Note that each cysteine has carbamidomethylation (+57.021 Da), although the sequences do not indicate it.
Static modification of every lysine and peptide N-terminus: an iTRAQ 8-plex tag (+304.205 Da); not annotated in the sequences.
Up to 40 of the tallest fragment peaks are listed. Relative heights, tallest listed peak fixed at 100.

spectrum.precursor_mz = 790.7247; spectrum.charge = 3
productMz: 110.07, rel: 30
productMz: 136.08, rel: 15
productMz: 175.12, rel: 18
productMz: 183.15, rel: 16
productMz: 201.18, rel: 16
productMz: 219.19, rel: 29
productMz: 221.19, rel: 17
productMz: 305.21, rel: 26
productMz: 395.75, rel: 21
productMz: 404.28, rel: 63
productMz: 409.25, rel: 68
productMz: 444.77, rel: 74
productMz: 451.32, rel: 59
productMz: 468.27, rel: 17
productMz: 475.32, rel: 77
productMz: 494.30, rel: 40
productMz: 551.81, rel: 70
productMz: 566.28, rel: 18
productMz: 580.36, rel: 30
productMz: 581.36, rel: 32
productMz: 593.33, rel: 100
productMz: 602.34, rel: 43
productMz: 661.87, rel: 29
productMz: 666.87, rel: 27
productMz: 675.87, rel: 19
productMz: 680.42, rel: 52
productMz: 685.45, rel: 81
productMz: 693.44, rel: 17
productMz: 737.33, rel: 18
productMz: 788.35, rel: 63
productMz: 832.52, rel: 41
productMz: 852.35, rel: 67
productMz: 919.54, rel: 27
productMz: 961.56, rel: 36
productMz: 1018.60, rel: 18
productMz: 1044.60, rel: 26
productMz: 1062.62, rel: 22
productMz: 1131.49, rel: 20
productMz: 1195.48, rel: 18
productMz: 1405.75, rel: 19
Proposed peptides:
- VAPLFETLDDLN[+0.9840]GAADTM[+15.9949]R [98%]
Modified residues: deamidation on N12 and oxidation on M18
Molecular formula: C95[13C]7H164N25[15N]O36S
Monoisotopic mass: 2369.1727 Da
Explained intensity: 40%
Bonds covered: 11 of 18
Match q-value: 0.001
Stretches of unproven order: P3-L4, G13-M18
What each peak is:
productMz: 110.07, rel: 30, ion: none
productMz: 136.08, rel: 15, ion: none
productMz: 175.12, rel: 18, ion: y1
productMz: 183.15, rel: 16, ion: none
productMz: 201.18, rel: 16, ion: none
productMz: 219.19, rel: 29, ion: none
productMz: 221.19, rel: 17, ion: none
productMz: 305.21, rel: 26, ion: whole tag
productMz: 395.75, rel: 21, ion: none
productMz: 404.28, rel: 63, ion: b1
productMz: 409.25, rel: 68, ion: none
productMz: 444.77, rel: 74, ion: none
productMz: 451.32, rel: 59, ion: none
productMz: 468.27, rel: 17, ion: none
productMz: 475.32, rel: 77, ion: b2
productMz: 494.30, rel: 40, ion: none
productMz: 551.81, rel: 70, ion: none
productMz: 566.28, rel: 18, ion: none
productMz: 580.36, rel: 30, ion: none
productMz: 581.36, rel: 32, ion: none
productMz: 593.33, rel: 100, ion: none
productMz: 602.34, rel: 43, ion: none
productMz: 661.87, rel: 29, ion: none
productMz: 666.87, rel: 27, ion: none
productMz: 675.87, rel: 19, ion: none
productMz: 680.42, rel: 52, ion: none
productMz: 685.45, rel: 81, ion: b4
productMz: 693.44, rel: 17, ion: none
productMz: 737.33, rel: 18, ion: y7
productMz: 788.35, rel: 63, ion: y8-64
productMz: 832.52, rel: 41, ion: b5
productMz: 852.35, rel: 67, ion: y8
productMz: 919.54, rel: 27, ion: none
productMz: 961.56, rel: 36, ion: b6
productMz: 1018.60, rel: 18, ion: none
productMz: 1044.60, rel: 26, ion: b7-18
productMz: 1062.62, rel: 22, ion: b7
productMz: 1131.49, rel: 20, ion: y11-64
productMz: 1195.48, rel: 18, ion: y11
productMz: 1405.75, rel: 19, ion: b10

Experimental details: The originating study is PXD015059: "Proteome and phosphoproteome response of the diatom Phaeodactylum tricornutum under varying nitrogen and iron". The analysed material came from Phaeodactylum tricornutum. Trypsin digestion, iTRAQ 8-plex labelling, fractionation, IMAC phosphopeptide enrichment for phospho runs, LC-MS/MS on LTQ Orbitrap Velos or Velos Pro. Recorded for this sample: material: cells. Cleavage enzyme: trypsin. Mass spectrometer used: LTQ Orbitrap Velos.